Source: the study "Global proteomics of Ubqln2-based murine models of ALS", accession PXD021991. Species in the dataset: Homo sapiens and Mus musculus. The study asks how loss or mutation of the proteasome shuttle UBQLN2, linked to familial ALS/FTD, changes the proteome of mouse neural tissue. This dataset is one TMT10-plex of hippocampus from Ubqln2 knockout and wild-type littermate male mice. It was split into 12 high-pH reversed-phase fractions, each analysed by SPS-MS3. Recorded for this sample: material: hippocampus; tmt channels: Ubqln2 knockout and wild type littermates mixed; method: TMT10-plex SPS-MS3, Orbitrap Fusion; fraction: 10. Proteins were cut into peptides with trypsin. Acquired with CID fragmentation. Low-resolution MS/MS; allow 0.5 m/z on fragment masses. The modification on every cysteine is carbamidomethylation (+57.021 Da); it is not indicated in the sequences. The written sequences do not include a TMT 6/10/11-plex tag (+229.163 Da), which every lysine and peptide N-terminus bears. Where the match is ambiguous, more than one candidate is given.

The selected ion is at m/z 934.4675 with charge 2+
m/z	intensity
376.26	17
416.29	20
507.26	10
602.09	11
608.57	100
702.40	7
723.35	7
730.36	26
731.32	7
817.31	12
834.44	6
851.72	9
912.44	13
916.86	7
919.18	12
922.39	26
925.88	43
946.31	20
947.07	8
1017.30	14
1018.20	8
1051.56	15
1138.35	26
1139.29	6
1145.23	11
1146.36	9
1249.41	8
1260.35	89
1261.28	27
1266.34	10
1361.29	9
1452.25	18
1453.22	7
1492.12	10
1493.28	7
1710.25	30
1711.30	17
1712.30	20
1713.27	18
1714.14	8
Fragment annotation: {"y1+ +K": 376.26, "y2+ +M": 507.26, "y3+ +T": 608.57, "y4+ +D": 723.35, "y6+ +AQ": 922.39, "y7+ +E": 1051.56, "y8+ +S": 1138.35, "y9+ +Q": 1266.34, "b2+ +GE": 416.29, "b3+ +W": 602.09, "b4+ +Q": 730.36, "b5+ +S": 817.31, "b6+ +E": 946.31, "b7+ +A": 1017.30, "b8+ +Q": 1145.23, "b9+ +D": 1260.35, "b10+ +T": 1361.29, "y5-NH3+": 834.44, "y9-NH3+": 1249.41, "a4+": 702.40, "b4+ iso1": 731.32, "b7+ iso1": 1018.20, "y8+ iso1": 1139.29, "b8+ iso1": 1146.36, "b9+ iso1": 1261.28}
First choice: GEWQSEAQDTMK (almost certain, 99%)
Chemical formula: C74[13C]8H128N18[15N]2O27S | Theoretical neutral mass: 1866.9188 Da | Precursor mass error: +0.9 ppm | Matched intensity: 69% | Backbone bonds with an ion: 10 of 11 | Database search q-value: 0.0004 | Residues the ladder does not order: G1-E2